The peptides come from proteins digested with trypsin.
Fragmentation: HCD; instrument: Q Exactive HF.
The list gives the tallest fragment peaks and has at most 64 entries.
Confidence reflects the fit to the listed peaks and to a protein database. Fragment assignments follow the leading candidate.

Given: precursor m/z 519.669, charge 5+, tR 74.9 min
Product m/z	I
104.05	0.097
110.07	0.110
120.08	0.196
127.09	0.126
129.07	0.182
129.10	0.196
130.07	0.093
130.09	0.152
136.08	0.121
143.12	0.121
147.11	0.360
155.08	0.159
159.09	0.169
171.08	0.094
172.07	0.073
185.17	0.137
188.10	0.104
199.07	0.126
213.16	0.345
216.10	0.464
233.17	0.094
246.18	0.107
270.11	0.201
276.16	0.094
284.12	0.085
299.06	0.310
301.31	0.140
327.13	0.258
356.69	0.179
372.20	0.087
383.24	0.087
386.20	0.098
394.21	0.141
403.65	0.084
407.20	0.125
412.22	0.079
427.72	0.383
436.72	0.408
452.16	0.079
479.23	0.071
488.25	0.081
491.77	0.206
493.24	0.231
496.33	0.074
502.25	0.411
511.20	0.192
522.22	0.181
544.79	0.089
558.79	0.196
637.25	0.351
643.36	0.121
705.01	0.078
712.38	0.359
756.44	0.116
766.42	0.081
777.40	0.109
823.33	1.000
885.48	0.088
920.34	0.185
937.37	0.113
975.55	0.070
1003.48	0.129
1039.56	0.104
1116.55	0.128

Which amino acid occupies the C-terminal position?
The residue is lysine (K).

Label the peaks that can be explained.
502.25 b9^2+ | 436.72 b8^2+ | 427.72 b8-H2O^2+ | 147.11 y1 | 327.13 internal PGDG | 493.24 b9-H2O^2+ | 491.77 y8^2+ | 270.11 internal PGD | 129.10 y1-H2O | 558.79 b10^2+ | 130.09 y1-NH3 | 1003.48 b9 | 1116.55 b10 | 136.08 immonium Y | 643.36 y5 | 756.44 y6 | 110.07 immonium H | 246.18 y2 | 1039.56 y9 | 386.20 b7^2+ | 104.05 immonium M | 885.48 y7 | 383.24 y3 | 284.12 internal GPE | 496.33 y4

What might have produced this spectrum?
  YGGRHTVTMIPGDGIGPELM(ox)LHVK (prob. 99%)

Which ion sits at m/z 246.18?
The signal at m/z 246.18 is annotated y2: the last 2 residues (VK), charge 1+.

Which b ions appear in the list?
b7, b8, b9 and b10.

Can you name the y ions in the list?
y1, y2, y3, y4, y5, y6, y7, y8 and y9.

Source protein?
Isocitrate dehydrogenase [NAD] subunit gamma 1, mitochondrial (Idh3g, P70404), residues 51 to 74.